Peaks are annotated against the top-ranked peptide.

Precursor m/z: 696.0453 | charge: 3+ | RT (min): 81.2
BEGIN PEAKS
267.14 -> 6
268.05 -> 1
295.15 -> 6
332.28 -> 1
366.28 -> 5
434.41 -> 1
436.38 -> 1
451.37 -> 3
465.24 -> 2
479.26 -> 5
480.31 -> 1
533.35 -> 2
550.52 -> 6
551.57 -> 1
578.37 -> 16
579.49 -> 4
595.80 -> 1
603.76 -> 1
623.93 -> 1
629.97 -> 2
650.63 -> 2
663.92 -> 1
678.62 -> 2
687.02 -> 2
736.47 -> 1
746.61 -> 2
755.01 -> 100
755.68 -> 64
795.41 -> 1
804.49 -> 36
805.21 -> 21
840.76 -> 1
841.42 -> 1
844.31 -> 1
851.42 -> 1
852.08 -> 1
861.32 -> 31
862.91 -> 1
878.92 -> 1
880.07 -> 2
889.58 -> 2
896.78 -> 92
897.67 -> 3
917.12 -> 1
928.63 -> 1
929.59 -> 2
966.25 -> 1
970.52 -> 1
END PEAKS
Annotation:
y14++	755.01
y15++	804.49
y16++	861.32
y17++	896.78
b2+	295.15
b3+	366.28
b4+	479.26
b5+	578.37
y5-H2O+	533.35
a2+	267.14
a4+	451.37
b4+ 13C	480.31
b5+ 13C	579.49
Possible identities:
1) FFALVPGSLHQPLQDFAAK, good, 90%
PTMs: none
Formula: C100H148N24O25
Monoisotopic mass: 2085.1047 Da
Precursor mass error: +4.5 ppm
Explained intensity: 69%
Bond coverage: 4 of 18
Measured neutral mass: 2085.114 Da
Order taken from the database: P6-K19

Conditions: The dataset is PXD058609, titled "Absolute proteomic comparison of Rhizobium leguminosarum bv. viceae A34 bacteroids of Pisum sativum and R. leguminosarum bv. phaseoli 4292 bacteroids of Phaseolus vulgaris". The sample: material: root nodule bacteroids. Protease used: trypsin. The fragmentation method was CID, and the measurements were made on LTQ Orbitrap. Fragments were measured at unit resolution, so match them within 0.5 m/z.